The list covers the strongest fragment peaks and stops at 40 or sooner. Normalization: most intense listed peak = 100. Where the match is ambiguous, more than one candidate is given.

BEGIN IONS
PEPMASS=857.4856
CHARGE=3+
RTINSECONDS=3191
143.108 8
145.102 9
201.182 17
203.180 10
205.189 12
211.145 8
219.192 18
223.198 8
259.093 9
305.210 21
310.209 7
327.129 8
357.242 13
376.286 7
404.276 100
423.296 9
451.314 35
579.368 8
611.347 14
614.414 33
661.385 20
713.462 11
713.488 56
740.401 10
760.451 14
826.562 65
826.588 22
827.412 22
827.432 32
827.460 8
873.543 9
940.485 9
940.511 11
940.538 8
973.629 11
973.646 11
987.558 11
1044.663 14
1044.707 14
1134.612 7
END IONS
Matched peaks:
211.145 → internal-PI
259.093 → internal-EE
305.210 → tag ion
310.209 → internal-PIV
376.286 → a1
404.276 → b1
423.296 → internal-PIVL
451.314 → y1
611.347 → y2
614.414 → b3
713.488 → b4
740.401 → y3
826.562 → b5
827.432 → y4
940.511 → y5
973.646 → b6
1044.663 → b7
Potential peptides:
1) (+304.21)-VPIVLFALEENTISEC(+57.02)K(+304.21) | 99%
Modifications: an iTRAQ 8-plex tag on the N-terminus, carbamidomethylation on C16 and an iTRAQ 8-plex tag on K17 | Molecular formula: C102[13C]14H192N26[15N]2O34S | Precursor error: +2.4 ppm | Share of listed intensity explained: 61% | Protein match: TLDc domain-containing protein (IFI44, A0ABI7XJS9) | Protein positions: 75-91 | Measured neutral mass: 2569.435 Da | Order not fixed by the main ion series: P2-I3, L8-T12

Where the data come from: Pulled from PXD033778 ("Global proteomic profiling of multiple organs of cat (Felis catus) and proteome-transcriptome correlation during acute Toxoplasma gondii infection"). Sample organism: Felis catus. Cleaved with trypsin. The mass spectrometer used for acquisition was TripleTOF 5600.